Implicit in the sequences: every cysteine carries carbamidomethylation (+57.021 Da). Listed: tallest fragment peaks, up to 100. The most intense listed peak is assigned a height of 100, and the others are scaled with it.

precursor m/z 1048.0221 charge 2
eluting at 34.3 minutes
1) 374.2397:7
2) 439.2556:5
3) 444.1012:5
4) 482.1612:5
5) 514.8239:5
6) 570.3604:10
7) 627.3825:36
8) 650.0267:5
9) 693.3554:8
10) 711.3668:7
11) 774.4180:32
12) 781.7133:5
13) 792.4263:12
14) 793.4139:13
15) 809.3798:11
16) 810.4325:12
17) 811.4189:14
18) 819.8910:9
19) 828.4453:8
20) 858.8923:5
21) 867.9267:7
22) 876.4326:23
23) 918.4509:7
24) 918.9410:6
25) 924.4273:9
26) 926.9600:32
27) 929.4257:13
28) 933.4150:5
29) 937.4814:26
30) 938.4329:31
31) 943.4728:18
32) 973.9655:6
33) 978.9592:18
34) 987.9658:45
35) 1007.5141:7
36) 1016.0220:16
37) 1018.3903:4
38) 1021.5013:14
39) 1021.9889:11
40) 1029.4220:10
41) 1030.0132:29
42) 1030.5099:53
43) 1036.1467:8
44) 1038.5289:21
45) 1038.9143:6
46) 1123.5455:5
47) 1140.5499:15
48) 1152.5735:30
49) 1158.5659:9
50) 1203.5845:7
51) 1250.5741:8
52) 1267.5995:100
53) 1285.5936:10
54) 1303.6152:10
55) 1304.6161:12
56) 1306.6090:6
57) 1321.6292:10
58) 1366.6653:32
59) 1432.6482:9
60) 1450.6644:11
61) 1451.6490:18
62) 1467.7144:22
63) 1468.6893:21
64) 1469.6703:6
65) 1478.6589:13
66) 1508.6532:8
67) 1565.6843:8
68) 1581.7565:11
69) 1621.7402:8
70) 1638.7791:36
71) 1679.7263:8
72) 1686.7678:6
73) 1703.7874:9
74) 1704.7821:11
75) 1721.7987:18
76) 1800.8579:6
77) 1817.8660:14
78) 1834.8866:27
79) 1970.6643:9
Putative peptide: ELTLGNTVDNTYM(+15.99)GPVINK
Conf.: 0.99
Modifications: oxidation on M13 | Elemental formula: C90H147N23O32S | Intensity explained: 60% | Organism: Staphylococcus aureus | Residues the ladder does not order: E1-L2, P15-V16, N18-K19
Ion assignments:
374.2397: y3
570.3604: y5
627.3825: y6
774.4180: y7
937.4814: y8
1038.5289: y9
1152.5735: y10
1267.5995: y11
1366.6653: y12
1467.7144: y13
1581.7565: y14
1638.7791: y15
819.8910: y15++
876.4326: y16++
926.9600: y17++
828.4453: b8
943.4728: b9
1158.5659: b11
1321.6292: b12
1721.7987: b16
1834.8866: b17
1021.5013: y9-NH3
1250.5741: y11-NH3
1621.7402: y15-NH3
867.9267: y16-NH3++
918.4509: y17-NH3++
439.2556: b4-H2O
711.3668: b7-H2O
810.4325: b8-H2O
811.4189: b8-NH3
1140.5499: b11-H2O
1303.6152: b12-H2O
1450.6644: b13-H2O
1508.6532: b14-NH3
1703.7874: b16-H2O
1704.7821: b16-NH3
1817.8660: b17-NH3
1016.0220: precursor-CH4SO++
1304.6161: b12-H2O 13C

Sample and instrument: The sample comes from Staphylococcus aureus. Proteins were cut into peptides with trypsin. Tandem mass spectra were obtained on LTQ Orbitrap by means of CID fragmentation.